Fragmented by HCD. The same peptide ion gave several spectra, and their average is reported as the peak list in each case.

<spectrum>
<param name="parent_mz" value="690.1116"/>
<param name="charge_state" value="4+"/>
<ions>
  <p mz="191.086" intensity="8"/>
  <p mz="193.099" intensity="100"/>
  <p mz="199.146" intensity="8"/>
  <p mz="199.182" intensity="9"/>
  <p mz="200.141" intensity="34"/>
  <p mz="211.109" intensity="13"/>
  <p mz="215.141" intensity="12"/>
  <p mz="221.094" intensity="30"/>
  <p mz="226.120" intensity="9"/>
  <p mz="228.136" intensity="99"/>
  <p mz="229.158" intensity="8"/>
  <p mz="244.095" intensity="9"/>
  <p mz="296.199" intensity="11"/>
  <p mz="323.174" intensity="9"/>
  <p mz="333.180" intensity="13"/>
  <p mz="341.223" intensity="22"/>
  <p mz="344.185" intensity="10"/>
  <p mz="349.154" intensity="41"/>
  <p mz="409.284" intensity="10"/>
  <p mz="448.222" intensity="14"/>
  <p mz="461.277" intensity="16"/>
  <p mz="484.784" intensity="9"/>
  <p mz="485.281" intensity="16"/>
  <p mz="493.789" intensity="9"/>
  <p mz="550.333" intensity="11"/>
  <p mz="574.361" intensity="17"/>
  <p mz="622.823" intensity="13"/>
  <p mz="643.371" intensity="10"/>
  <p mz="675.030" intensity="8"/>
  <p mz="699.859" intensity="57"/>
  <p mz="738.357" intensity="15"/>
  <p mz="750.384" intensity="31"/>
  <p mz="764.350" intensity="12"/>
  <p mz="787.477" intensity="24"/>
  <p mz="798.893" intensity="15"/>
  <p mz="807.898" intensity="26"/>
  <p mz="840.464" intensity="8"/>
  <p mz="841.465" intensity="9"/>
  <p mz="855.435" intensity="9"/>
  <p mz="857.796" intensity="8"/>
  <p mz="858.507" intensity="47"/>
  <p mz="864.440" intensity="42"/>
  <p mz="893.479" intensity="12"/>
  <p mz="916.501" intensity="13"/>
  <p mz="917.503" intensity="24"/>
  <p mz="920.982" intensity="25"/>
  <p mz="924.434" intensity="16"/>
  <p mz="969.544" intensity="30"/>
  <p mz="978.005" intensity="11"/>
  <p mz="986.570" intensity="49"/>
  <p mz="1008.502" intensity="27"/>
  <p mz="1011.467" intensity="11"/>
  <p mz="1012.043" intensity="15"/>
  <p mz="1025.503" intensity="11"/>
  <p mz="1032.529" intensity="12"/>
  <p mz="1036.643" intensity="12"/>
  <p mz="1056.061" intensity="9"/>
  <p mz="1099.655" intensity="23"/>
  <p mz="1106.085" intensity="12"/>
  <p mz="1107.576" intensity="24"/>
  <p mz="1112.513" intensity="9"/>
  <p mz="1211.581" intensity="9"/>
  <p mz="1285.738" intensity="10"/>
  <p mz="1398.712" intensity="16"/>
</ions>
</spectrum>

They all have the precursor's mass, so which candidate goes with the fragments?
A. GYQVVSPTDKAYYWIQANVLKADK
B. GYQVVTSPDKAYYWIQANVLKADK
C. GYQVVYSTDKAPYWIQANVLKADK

Candidate B. Per candidate, the matched b and y ions number 15 for A, 17 for B and 15 for C.

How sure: 99%
Explained peaks: 333.180 (y3); 461.277 (y4); 574.361 (y5); 787.477 (y7); 858.507 (y8); 986.570 (y9); 493.789 (y9^2); 1099.655 (y10); 550.333 (y10^2); 1285.738 (y11); 643.371 (y11^2); 1012.043 (y17^2); 675.030 (y17^3); 1106.085 (y19^2); 221.094 (b2); 349.154 (b3); 448.222 (b4); 969.544 (y9-17); 484.784 (y9-18^2); 193.099 (a2); 199.146 (VV internal); 200.141 (KA internal); 228.136 (QV internal); 738.357 (PDKAYY internal)